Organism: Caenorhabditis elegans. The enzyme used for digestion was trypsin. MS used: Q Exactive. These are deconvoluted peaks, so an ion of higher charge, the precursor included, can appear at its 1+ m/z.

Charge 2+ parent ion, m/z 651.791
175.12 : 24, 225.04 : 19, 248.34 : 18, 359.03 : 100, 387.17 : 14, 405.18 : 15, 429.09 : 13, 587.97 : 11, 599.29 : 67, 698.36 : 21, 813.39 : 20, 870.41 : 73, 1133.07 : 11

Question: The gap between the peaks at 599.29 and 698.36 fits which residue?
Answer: Measured gap 99.07 versus residue mass 99.07: a match to valine (V).

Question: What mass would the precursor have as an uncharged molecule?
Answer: First m/z − 1.00728, then × 2: 1301.567 Da.

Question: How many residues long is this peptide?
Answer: 11 residues long.

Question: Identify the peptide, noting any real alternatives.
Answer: (-17.03)-QGTYGDVYNFR
Probability correct: 0.99

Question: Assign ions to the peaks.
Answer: 175.12 is y1, 599.29 is y4, 698.36 is y5, 813.39 is y6, 870.41 is y7